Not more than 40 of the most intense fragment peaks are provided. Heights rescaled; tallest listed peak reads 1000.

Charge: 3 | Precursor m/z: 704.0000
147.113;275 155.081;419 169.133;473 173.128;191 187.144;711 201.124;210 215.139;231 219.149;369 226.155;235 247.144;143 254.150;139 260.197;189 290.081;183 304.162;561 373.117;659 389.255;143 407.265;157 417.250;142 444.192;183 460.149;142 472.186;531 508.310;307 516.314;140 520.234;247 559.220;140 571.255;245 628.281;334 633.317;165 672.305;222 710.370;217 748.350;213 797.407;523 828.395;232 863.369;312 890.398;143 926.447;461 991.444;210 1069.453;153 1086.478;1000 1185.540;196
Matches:
1. ISPC(cam)DVVGPVC(cam)ESSDTFLK (99%)
Modified residues: carbamidomethylation on C4 and carbamidomethylation on C11 | Precursor mass error: +1.1 ppm | Share of listed intensity explained: 53% | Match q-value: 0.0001 | Measured neutral mass: 2108.978 Da
Annotation:
147.113 → y1
260.197 → y2
407.265 → y3
508.310 → y4
710.370 → y6
797.407 → y7
926.447 → y8
1086.478 → y9
1185.540 → y10
201.124 → b2
672.305 → b6
828.395 → b8
389.255 → y3-H2O
1069.453 → y9-NH3
173.128 → a2
254.150 → internal-VGP
373.117 → internal-PC(cam)D
460.149 → internal-SPC(cam)D
472.186 → internal-PC(cam)DV
571.255 → internal-PC(cam)DVV

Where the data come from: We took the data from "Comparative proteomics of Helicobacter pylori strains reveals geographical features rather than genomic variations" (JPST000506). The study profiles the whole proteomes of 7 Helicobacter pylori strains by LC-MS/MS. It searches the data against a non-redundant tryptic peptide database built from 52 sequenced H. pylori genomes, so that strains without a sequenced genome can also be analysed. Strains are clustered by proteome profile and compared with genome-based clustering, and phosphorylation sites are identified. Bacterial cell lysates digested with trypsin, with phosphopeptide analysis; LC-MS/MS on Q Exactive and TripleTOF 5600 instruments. Enzymatic digestion was performed using trypsin.